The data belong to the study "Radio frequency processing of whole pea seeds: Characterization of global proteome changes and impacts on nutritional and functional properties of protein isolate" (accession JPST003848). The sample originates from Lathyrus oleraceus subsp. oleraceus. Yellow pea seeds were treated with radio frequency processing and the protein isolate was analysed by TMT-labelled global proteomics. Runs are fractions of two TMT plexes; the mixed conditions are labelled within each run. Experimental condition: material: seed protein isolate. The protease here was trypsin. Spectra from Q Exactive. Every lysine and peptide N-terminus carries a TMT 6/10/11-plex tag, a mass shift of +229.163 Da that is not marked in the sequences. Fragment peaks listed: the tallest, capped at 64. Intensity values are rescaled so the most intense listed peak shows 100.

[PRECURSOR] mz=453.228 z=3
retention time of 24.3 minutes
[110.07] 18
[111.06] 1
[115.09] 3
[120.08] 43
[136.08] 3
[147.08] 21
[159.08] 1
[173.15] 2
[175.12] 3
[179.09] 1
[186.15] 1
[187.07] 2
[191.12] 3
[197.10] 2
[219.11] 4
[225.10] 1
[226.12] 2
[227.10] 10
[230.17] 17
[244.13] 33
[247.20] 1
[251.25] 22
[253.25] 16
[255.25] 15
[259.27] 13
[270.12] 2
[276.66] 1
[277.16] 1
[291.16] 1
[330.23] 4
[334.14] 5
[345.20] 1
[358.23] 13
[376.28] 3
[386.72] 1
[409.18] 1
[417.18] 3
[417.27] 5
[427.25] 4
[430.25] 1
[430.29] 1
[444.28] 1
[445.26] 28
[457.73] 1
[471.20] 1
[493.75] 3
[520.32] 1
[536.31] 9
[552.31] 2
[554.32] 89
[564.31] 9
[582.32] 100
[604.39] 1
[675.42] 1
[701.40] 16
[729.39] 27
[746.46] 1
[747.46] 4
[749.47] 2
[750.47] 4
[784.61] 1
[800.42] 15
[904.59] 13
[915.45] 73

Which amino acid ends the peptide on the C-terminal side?
It is glutamine (Q).

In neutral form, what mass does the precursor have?
Evaluating 3 × (m/z − 1.00728) gives 1356.662 Da.

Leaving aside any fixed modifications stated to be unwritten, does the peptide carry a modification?
The answer is no.

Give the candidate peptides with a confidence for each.
* QSHFADAQPQ: secure

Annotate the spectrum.
| m/z | ion |
|---|---|
| 147.08 | y1 |
| 244.13 | y2 |
| 358.23 | b1 |
| 445.26 | b2 |
| 582.32 | b3 |
| 729.39 | b4 |
| 800.42 | b5 |
| 915.45 | b6 |
| 493.75 | b7²⁺ |
| 226.12 | y2-H2O |
| 227.10 | y2-NH3 |
| 427.25 | b2-H2O |
| 564.31 | b3-H2O |
| 330.23 | a1 |
| 417.27 | a2 |
| 554.32 | a3 |
| 701.40 | a4 |
| 159.08 | int AD-CO |
| 187.07 | int AD |
| 191.12 | int FA-CO |
| 197.10 | int SH-CO |
| 219.11 | int FA |
| 225.10 | int SH |
| 334.14 | int FAD |
| 471.20 | int HFAD |
| 110.07 | imm H |
| 120.08 | imm F |
| 230.17 | intact tag |

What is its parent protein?
Vicilin (P13918, Pisum sativum), residues 434 to 443 (not unique: other genes encoding it, 3).

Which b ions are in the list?
b1, b2, b3, b4, b5, b6 and b7.

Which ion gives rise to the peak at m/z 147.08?
m/z 147.08 corresponds to y1, i.e. the last residue (Q), charge 1+.

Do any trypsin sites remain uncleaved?
No missed sites.